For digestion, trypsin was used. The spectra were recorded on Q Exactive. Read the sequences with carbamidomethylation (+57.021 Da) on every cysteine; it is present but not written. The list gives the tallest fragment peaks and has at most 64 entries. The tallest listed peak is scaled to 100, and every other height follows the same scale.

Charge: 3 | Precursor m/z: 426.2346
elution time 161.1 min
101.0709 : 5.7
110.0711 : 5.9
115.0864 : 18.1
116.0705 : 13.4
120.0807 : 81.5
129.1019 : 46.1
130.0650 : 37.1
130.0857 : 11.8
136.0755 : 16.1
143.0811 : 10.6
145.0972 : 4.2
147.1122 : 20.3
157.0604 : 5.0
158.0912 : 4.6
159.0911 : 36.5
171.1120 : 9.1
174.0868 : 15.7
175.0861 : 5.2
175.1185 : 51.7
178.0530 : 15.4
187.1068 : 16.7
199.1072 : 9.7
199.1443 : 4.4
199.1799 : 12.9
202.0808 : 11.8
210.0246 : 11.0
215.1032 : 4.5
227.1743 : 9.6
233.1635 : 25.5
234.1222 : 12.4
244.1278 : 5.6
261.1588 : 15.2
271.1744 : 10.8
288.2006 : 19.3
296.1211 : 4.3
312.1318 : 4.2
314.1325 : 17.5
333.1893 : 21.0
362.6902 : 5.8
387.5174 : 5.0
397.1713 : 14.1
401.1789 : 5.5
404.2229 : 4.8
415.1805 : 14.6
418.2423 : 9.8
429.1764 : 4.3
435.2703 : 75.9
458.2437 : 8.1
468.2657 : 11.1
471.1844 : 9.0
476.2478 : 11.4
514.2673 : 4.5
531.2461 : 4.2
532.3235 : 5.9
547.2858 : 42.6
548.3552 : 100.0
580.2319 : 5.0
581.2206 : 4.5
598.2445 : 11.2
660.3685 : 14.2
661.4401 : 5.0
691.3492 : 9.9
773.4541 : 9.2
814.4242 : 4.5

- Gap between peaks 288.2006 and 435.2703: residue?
  The distance between the peaks is 147.0697, which fits the residue mass of phenylalanine (F), 147.0684.

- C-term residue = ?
  R = arginine.

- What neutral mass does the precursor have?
  The m/z less the proton mass (1.00728), all multiplied by 3, is 1275.682 Da.

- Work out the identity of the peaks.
  120.0807 (F immonium), 158.0912 (y1-NH3), 174.0868 (a2), 175.1185 (y1), 202.0808 (b2), 271.1744 (y2-NH3), 288.2006 (y2), 296.1211 (internal-PTD-H2O), 314.1325 (internal-PTD), 415.1805 (internal-PTDT), 418.2423 (y3-NH3), 435.2703 (y3), 548.3552 (y4), 598.2445 (b6-H2O), 661.4401 (y5)

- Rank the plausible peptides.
  NSPTDTILFIR
Match confidence: very strong, 99%

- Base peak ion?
  m/z 548.3552 corresponds to y4, i.e. the last 4 residues (LFIR), charge 1+.